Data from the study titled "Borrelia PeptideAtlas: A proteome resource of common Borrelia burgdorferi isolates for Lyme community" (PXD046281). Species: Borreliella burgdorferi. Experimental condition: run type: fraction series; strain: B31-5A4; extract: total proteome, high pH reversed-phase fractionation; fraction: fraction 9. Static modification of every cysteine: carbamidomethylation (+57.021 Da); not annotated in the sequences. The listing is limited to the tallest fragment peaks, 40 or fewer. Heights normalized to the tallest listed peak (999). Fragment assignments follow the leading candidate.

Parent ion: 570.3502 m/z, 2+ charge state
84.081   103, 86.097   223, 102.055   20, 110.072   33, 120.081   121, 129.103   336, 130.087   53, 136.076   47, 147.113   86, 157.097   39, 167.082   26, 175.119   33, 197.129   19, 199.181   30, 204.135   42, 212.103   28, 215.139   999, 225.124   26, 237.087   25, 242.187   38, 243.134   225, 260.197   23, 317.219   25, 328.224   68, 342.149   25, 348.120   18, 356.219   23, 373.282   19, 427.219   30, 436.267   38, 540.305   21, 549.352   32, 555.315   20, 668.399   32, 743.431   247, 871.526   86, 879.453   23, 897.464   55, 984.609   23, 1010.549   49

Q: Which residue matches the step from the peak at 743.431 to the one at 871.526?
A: Between the peaks lies a gap of 128.095, matching lysine (K), for which the residue mass is 128.095.

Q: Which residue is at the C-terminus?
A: Residue: lysine (K).

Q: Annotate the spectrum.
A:
| m/z | ion |
|---|---|
| 84.081 | imm(K-NH3) |
| 86.097 | imm(L/I) |
| 102.055 | imm(E) |
| 129.103 | y1-H2O |
| 130.087 | y1-NH3 |
| 147.113 | y1 |
| 204.135 | y2 |
| 317.219 | y3 |
| 356.219 | internal EIL |
| 427.219 | internal PSEI |
| 436.267 | y8 2+ |
| 540.305 | internal PSEIL |
| 743.431 | y7 |
| 871.526 | y8 |
| 984.609 | y9 |

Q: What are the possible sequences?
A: [Acetyl]-IIKPSEILGK [0.90]

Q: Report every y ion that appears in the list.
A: y1, y2, y3, y7, y8 and y9.

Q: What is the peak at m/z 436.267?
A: m/z 436.267, ion y8 2+, the last 8 residues (KPSEILGK), charge 2+.

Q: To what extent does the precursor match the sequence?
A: Theory gives m/z 570.3554; the error is then -9.0 ppm.